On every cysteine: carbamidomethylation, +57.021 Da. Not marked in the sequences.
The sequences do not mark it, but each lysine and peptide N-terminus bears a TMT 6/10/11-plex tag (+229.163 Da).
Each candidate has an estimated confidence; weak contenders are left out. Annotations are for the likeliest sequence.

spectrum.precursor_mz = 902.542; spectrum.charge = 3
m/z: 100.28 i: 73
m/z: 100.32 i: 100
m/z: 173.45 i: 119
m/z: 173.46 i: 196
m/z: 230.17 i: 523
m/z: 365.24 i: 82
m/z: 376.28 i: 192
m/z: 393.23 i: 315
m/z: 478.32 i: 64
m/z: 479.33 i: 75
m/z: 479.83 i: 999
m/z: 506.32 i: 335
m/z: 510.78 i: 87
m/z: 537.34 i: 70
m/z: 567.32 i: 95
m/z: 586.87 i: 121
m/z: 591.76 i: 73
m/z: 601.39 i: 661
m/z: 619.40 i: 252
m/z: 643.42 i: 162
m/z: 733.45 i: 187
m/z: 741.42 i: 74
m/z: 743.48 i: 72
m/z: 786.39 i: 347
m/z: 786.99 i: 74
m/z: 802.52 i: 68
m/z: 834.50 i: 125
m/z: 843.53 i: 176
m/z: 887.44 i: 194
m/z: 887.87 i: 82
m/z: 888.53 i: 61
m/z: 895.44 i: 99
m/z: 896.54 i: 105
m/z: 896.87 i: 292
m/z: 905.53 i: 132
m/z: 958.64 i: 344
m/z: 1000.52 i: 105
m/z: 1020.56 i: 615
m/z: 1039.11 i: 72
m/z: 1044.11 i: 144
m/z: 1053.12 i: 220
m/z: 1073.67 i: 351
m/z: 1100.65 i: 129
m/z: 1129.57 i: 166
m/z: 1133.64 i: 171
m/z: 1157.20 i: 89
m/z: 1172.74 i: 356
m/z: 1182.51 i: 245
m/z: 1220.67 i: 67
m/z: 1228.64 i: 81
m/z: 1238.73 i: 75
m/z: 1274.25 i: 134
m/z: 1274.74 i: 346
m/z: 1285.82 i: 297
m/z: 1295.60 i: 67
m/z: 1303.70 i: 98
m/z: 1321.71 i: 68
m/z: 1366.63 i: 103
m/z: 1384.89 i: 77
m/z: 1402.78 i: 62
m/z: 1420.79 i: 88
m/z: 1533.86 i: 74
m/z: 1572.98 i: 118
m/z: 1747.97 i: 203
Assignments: tag ion 230.17; a_1 365.24; y_1 376.28; b_1 393.23; a_2 478.32; y_4 2+ 479.83; b_2 506.32; y_5 2+ 537.34; y_6 2+ 586.87; y_3 601.39; b_3 619.40; y_7 2+ 643.42; b_4 733.45; y_9 2+ 743.48; y_10 2+ 786.99; b_5 834.50; y_11 2+ 843.53; p-H2O 3+ 896.54; p-NH3 3+ 896.87; b_6 905.53; y_4 958.64; b_7 1020.56; y_15 2+ 1044.11; b_15 2+ 1053.12; y_5 1073.67; y_16 2+ 1100.65; b_8 1133.64; y_17 2+ 1157.20; y_6 1172.74; b_9 1220.67; y_7 1285.82; b_10-H2O 1303.70; y_8 1384.89; b_11-H2O 1402.78; b_11 1420.79; b_12 1533.86; y_10 1572.98; b_14 1747.97
Matches:
1) YIINTADISTVIVDKPQK (0.99)
Mods: only the fixed ones
Calculated monoisotopic mass: 2704.5984 Da
Intensity explained: 72%
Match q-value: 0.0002
Protein's organism: Homo sapiens
Order not fixed by the main ion series: P16-Q17

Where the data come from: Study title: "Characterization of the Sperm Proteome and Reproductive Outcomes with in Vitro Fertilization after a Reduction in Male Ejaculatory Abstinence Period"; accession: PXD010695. Organism(s): Homo sapiens. Recorded for this sample: material: sperm from semen; clinical group: normal. Protease used: trypsin. Tandem mass spectra were obtained on Orbitrap Fusion by means of HCD fragmentation.